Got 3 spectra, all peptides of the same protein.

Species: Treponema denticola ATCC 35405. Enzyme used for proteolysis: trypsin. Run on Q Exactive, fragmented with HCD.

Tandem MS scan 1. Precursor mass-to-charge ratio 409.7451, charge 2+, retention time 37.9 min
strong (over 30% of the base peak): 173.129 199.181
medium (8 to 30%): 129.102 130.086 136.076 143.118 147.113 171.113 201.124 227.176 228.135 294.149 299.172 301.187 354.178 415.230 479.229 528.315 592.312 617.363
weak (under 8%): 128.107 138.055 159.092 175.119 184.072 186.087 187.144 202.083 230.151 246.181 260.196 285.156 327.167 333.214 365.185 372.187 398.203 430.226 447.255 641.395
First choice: LLINAM[Oxidation]K
P(correct): 95%
Explained peaks:
| m/z | ion |
|---|---|
| 147.113 | y1 +K |
| 294.149 | y2 +M[Oxidation] |
| 365.185 | y3 +A |
| 479.229 | y4 +N |
| 592.312 | y5 +I |
| 227.176 | b2 +LL |
| 129.102 | y1-H2O |
| 130.086 | y1-NH3 |
| 230.151 | y2-CH4SO |
| 301.187 | y3-CH4SO |
| 415.230 | y4-CH4SO |
| 528.315 | y5-CH4SO |
| 641.395 | y6-CH4SO |
| 199.181 | a2 |
| 299.172 | INA internal |

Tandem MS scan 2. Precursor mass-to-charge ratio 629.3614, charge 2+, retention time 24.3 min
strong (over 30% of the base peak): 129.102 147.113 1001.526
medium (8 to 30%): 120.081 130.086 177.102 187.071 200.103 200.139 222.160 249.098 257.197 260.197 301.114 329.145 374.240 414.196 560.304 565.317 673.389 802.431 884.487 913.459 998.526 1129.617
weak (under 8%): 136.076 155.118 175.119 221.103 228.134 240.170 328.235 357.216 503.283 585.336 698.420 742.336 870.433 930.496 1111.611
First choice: KKAQELGENIK
P(correct): 99%
Explained peaks:
| m/z | ion |
|---|---|
| 147.113 | y1 +K |
| 260.197 | y2 +I |
| 374.240 | y3 +N |
| 503.283 | y4 +E |
| 560.304 | y5 +G |
| 673.389 | y6 +L |
| 802.431 | y7 +E |
| 930.496 | y8 +Q |
| 1001.526 | y9 +A |
| 1129.617 | y10 +K |
| 565.317 | y10++ |
| 257.197 | b2 +KK |
| 328.235 | b3 +A |
| 585.336 | b5 +QE |
| 698.420 | b6 +L |
| 884.487 | b8 +GE |
| 998.526 | b9 +N |
| 1111.611 | b10 +I |
| 129.102 | y1-H2O |
| 130.086 | y1-NH3 |
| 357.216 | y3-NH3 |
| 913.459 | y8-NH3 |
| 240.170 | b2-NH3 |
| 187.071 | GE internal |
| 200.103 | AQ internal |
| 200.139 | KA internal |
| 228.134 | NI internal |
| 301.114 | GEN internal |
| 329.145 | AQE internal |
| 414.196 | LGEN internal |

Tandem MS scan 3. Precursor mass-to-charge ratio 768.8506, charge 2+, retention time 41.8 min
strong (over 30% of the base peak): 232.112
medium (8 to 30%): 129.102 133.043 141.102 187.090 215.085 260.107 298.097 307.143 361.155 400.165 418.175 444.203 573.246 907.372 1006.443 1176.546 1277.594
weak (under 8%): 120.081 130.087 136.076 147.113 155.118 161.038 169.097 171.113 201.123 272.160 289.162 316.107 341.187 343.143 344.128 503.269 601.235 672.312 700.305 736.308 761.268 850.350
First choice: C[Carbamidomethyl]VTGIVGNYEHC[Carbamidomethyl]K
P(correct): 99%
Explained peaks:
| m/z | ion |
|---|---|
| 147.113 | y1 +K |
| 307.143 | y2 +C[Carbamidomethyl] |
| 444.203 | y3 +H |
| 573.246 | y4 +E |
| 736.308 | y5 +Y |
| 850.350 | y6 +N |
| 907.372 | y7 +G |
| 1006.443 | y8 +V |
| 1176.546 | y10 +GI |
| 1277.594 | y11 +T |
| 260.107 | b2 +C[Carbamidomethyl]V |
| 361.155 | b3 +T |
| 418.175 | b4 +G |
| 129.102 | y1-H2O |
| 130.087 | y1-NH3 |
| 343.143 | b3-H2O |
| 400.165 | b4-H2O |
| 133.043 | a1 |
| 232.112 | a2 |
| 171.113 | GI internal |
| 201.123 | VT internal |
| 272.160 | TGI internal |
| 298.097 | HC[Carbamidomethyl] internal |
| 136.076 | imm Y |

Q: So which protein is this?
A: Aspartate ammonia-lyase, putative (TDE_1993, Q73L72).

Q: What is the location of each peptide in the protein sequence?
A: KKAQELGENIK (171-181), LLINAMK (373-379), CVTGIVGNYEHCK (385-397).

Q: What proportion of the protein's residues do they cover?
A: 31 of 463 residues covered (7%).